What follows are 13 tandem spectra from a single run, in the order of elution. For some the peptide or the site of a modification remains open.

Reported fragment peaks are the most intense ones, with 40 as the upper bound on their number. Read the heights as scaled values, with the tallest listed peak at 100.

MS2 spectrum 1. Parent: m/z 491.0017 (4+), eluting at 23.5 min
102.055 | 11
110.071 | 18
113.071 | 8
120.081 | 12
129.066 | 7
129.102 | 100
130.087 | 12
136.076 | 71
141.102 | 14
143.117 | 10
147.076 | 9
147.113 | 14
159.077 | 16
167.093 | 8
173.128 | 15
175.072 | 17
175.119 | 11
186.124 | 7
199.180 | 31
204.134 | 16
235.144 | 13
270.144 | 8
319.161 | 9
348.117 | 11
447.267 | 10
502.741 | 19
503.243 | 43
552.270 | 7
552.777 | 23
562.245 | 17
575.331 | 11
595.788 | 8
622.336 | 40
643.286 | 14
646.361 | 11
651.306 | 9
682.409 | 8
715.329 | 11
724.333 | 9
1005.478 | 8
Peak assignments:
y1: 147.11
y2: 319.16
y5: 562.25
y10^2: 595.79
y12^2: 724.33
y1-18: 129.10
y1-17: 130.09
y11-17^2: 651.31
y12-18^2: 715.33
a2: 199.18
immonium E: 102.06
Matches: {"IISSIEQKEENKGGED(cam)K": 0.35}
Observed mass: 1959.978 Da

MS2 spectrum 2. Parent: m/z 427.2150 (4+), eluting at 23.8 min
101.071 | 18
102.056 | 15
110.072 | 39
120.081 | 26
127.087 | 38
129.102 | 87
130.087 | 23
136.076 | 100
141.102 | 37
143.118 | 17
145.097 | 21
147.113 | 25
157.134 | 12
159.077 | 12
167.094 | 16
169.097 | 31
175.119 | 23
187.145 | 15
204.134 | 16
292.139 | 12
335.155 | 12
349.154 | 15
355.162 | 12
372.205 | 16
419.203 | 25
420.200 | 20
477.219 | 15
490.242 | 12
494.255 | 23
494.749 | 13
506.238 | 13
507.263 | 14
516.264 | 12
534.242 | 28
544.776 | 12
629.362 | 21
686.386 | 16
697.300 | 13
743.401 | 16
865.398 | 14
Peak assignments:
y1: 175.12
y8^2: 494.26
y9^2: 544.78
b3: 419.20
b4: 490.24
immonium Q: 101.07
immonium E: 102.06
immonium F: 120.08
Matches: {"RFDAQTGAD(cam)REVQR": 0.20, "RFDAQTGADRE(cam)VQR": 0.20}
Same sequence; the site is what is uncertain.
Observed mass: 1704.831 Da

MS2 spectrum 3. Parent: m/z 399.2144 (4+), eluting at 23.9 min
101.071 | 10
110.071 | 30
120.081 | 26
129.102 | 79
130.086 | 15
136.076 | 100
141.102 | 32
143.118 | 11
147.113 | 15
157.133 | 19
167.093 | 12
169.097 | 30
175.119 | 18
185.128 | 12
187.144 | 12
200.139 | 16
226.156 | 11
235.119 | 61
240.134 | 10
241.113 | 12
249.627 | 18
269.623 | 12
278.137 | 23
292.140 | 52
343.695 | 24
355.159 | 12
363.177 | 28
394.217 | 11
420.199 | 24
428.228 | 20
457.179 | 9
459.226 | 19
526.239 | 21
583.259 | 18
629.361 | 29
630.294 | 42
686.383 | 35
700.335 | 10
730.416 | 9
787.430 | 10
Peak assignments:
y1: 147.11
y5: 686.38
y5^2: 343.70
y6: 787.43
y6^2: 394.22
b2: 235.12
b3: 363.18
b4: 526.24
y1-18: 129.10
y1-17: 130.09
immonium Q: 101.07
immonium H: 110.07
immonium Y: 136.08
Matches: {"PHQYPALTPE(cam)QKK": 0.50, "PHQYPALTPEQK(cam)K": 0.20}
Same sequence; the site is what is uncertain.
Observed mass: 1592.828 Da

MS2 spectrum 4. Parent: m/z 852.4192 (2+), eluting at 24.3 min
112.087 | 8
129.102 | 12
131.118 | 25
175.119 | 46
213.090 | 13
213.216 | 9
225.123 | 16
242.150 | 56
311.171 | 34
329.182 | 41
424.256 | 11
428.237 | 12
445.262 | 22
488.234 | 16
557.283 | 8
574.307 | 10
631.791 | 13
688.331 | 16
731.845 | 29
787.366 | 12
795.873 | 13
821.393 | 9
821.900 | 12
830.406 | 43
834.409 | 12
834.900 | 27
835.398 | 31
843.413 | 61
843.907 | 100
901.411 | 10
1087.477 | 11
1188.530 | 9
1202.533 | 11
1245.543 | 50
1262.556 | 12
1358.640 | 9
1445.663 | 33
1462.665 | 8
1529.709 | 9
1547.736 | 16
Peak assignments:
y1: 175.12
y3: 445.26
y4: 574.31
y10: 1262.56
y10^2: 631.79
y11^2: 688.33
y12: 1462.67
y12^2: 731.85
y13^2: 795.87
b2: 242.15
b3: 329.18
b13: 1529.71
y3-17: 428.24
y4-17: 557.28
y6-17: 787.37
y7-17: 901.41
y8-17: 1087.48
y9-17: 1188.53
y10-17: 1245.54
y11-17: 1358.64
y12-17: 1445.66
b2-17: 225.12
b3-18: 311.17
b4-18: 424.26
precursor-18^2: 843.41
precursor-17^2: 843.91
immonium R-17: 112.09
Matches: {"LQSIGTE(cam)NTEENRR": 0.70}
Observed mass: 1702.824 Da

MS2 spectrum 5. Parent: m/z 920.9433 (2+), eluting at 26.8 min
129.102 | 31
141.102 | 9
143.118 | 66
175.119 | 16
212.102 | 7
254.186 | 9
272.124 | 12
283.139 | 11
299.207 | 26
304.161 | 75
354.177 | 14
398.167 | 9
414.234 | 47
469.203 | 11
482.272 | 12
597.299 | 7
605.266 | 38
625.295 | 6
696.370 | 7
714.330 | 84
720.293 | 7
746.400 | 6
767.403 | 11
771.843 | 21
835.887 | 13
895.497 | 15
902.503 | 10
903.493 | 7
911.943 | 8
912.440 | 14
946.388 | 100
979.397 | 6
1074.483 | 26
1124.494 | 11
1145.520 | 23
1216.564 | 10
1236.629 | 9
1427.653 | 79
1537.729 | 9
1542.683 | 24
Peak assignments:
y1: 175.12
y2: 304.16
y4: 605.27
y5: 720.29
y7: 946.39
y8: 1074.48
y9: 1145.52
y10: 1216.56
y12: 1427.65
y12^2: 714.33
y13: 1542.68
y13^2: 771.84
y14^2: 835.89
b2: 299.21
b3: 414.23
b6: 696.37
b7: 767.40
b8: 895.50
b11: 1236.63
b13: 1537.73
a1: 143.12
precursor-18^2: 911.94
internal-PN: 212.10
internal-PNA: 283.14
internal-PNAA: 354.18
internal-DPNA: 398.17
internal-PNAAK: 482.27
precursor-18^2 iso1: 912.44
Matches: {"(cam)-IKDPNAAKPEDWDER": 0.85}
Error: -1.7 ppm | Cleavages seen: 11 of 14 | Observed mass: 1839.872 Da | Order not fixed by the main ion series: P4-N5, P9-E10, W12-D13

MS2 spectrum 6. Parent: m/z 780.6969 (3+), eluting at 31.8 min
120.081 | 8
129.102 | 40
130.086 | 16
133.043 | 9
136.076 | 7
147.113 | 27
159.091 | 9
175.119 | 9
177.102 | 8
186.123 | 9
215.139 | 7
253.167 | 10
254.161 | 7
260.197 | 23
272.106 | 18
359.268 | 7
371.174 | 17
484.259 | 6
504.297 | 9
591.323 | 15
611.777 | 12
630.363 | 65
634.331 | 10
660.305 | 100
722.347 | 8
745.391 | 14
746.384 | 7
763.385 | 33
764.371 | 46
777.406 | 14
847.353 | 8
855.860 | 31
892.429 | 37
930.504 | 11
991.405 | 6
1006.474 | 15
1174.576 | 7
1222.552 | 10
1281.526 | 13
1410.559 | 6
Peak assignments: none
Matches: unidentified
Observed mass: 2339.069 Da

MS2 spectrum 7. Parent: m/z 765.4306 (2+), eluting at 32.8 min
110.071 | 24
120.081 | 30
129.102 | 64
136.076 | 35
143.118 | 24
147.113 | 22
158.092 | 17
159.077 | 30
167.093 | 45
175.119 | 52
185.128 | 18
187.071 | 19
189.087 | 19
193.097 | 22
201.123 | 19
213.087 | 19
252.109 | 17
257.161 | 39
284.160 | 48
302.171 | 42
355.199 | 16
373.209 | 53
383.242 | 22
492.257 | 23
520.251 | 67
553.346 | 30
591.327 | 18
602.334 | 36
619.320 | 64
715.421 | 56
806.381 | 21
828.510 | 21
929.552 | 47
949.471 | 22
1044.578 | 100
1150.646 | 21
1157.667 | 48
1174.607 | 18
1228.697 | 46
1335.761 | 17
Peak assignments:
y1: 175.12
y4: 602.33
y5: 715.42
y6: 828.51
y7: 929.55
y8: 1044.58
y9: 1157.67
y10: 1228.70
b2: 189.09
b3: 302.17
b4: 373.21
y1-17: 158.09
b3-18: 284.16
b4-18: 355.20
internal-IA: 185.13
internal-SI: 201.12
Matches: {"TSIAIDTIINQK(cam)R": 0.70}
Observed mass: 1528.847 Da

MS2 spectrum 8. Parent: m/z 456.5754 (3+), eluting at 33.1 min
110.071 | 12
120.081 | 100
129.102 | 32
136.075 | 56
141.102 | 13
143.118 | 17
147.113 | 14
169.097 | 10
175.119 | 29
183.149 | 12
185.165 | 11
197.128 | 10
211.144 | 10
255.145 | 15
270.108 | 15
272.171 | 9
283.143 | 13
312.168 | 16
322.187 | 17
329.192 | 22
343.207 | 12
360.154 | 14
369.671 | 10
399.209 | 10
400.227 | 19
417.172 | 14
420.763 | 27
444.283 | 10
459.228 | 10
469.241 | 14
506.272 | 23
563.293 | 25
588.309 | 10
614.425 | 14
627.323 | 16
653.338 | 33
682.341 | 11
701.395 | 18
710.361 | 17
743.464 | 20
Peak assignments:
y1: 175.12
y2: 272.17
y3: 343.21
y4: 506.27
y5: 653.34
b4: 469.24
y2-17: 255.15
b2-18^2: 120.08
b3-17^2: 169.10
internal-PDF: 360.15
immonium Y: 136.08
Matches: {"(cam)-KAPDFVFYAPR": 0.45, "KAPD(cam)FVFYAPR": 0.25}
Same sequence; the site is what is uncertain.
Observed mass: 1366.704 Da

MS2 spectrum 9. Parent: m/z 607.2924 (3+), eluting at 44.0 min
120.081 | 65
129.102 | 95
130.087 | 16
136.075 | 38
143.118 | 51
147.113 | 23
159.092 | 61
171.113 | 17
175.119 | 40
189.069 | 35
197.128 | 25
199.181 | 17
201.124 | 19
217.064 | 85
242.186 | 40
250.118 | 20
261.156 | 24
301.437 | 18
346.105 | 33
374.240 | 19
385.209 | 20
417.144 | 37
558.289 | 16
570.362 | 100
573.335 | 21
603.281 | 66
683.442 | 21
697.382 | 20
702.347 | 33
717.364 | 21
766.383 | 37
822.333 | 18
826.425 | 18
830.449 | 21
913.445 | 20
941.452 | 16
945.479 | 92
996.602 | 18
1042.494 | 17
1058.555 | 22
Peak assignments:
y1: 175.12
y5: 603.28
y6: 702.35
immonium W: 159.09
Matches: {"AGWWLLC(cam)TEVGENQR via the M+1 peak": 0.60}
Observed mass: 1818.855 Da (M+1 peak)

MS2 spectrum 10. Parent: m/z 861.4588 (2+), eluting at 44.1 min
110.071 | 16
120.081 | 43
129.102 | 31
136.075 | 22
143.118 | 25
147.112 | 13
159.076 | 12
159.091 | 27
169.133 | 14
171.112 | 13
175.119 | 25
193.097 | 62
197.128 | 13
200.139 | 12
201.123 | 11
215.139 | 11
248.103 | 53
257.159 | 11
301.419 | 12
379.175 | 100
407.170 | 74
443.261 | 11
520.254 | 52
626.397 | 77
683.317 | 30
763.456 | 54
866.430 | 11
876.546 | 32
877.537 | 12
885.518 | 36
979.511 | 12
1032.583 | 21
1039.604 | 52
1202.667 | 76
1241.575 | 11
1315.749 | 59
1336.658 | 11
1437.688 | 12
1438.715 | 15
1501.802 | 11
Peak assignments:
y1: 175.12
y5: 626.40
y6: 763.46
y7: 876.55
y8: 1039.60
y9: 1202.67
y10: 1315.75
b2: 407.17
b3: 520.25
b4: 683.32
a1: 193.10
a2: 379.18
immonium H: 110.07
immonium Y: 136.08
immonium W: 159.09
Matches: {"(cam)-YWLYYLHPILQR": 0.70}
Observed mass: 1720.903 Da

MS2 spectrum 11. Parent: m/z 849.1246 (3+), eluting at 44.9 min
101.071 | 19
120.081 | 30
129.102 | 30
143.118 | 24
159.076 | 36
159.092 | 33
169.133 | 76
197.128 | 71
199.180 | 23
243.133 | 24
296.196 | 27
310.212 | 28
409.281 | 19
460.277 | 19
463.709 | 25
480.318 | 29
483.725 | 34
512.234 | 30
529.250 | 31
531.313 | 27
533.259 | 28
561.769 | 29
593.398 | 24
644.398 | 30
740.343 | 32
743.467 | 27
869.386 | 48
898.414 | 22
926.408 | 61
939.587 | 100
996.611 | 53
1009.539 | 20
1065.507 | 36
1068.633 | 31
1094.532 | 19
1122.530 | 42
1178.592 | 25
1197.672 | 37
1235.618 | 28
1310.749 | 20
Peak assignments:
y4: 460.28
y5: 531.31
y6: 644.40
y7: 743.47
y9: 939.59
y10: 1068.63
y11: 1197.67
y12: 1310.75
b4: 529.25
b6: 740.34
b7: 926.41
b7^2: 463.71
b8^2: 512.23
b9: 1122.53
b9^2: 561.77
b10: 1235.62
y1-18: 129.10
a7: 898.41
a9: 1094.53
internal-PV-28: 169.13
internal-PV: 197.13
internal-LE: 243.13
internal-PVV: 296.20
internal-PVL: 310.21
internal-PVVL: 409.28
internal-PVVLA: 480.32
internal-PVVLAL: 593.40
immonium W: 159.09
Matches: {"AWRDPNE(cam)PVLLEEPVVLALAEK": 0.75}
Observed mass: 2544.352 Da

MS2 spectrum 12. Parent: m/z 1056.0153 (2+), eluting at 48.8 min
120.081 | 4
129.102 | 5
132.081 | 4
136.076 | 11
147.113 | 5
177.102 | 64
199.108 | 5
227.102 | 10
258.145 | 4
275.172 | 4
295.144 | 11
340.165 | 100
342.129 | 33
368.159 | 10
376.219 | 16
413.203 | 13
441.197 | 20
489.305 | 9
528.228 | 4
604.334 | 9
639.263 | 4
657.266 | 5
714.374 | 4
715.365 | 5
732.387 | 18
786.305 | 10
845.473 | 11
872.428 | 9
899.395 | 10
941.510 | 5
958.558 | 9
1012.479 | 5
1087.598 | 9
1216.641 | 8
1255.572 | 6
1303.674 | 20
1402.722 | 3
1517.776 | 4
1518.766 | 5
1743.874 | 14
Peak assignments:
y1: 147.11
y2: 275.17
y3: 376.22
y4: 489.31
y5: 604.33
y6: 732.39
y7: 845.47
y8: 958.56
y9: 1087.60
y10: 1216.64
y11: 1303.67
y13: 1517.78
y15: 1743.87
y15^2: 872.43
b2: 368.16
y1-18: 129.10
y2-17: 258.15
y6-18: 714.37
y6-17: 715.37
a1: 177.10
a2: 340.17
internal-PE-28: 199.11
internal-PE: 227.10
internal-PED: 342.13
internal-PEDV: 441.20
internal-PEDVS: 528.23
immonium F: 120.08
immonium Y: 136.08
Matches: {"(cam)-FYPEDVSEELIQDITQK": 0.65}
Observed mass: 2110.016 Da

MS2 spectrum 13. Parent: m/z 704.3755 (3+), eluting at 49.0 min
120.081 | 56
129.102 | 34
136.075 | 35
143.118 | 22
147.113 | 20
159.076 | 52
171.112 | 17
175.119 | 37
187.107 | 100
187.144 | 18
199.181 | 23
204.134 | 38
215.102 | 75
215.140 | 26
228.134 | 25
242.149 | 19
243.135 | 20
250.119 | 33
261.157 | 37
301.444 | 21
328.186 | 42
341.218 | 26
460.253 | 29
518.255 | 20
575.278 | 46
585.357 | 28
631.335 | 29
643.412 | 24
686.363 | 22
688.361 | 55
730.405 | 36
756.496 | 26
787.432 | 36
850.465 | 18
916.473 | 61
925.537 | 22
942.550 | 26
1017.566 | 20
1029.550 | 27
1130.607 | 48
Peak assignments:
y1: 175.12
y3: 460.25
y4: 575.28
y5: 688.36
y6: 787.43
y7: 916.47
y8: 1029.55
y9: 1130.61
b2: 215.10
b3: 328.19
a2: 187.11
internal-TL-28: 187.14
internal-TL: 215.14
internal-LE: 243.14
Matches: {"DVILDNPTLTLEVLDE(cam)VR": 0.70}
Observed mass: 2110.105 Da

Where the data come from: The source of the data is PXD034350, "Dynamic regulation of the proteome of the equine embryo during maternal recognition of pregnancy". The material is from Equus caballus. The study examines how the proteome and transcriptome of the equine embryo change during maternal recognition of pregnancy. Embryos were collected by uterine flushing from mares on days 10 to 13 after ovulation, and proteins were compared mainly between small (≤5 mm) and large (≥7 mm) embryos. Sample conditions: material: embryo (conceptus). Peptides were generated by digestion with trypsin. Acquisition details: instrument Q Exactive HF, fragmentation HCD.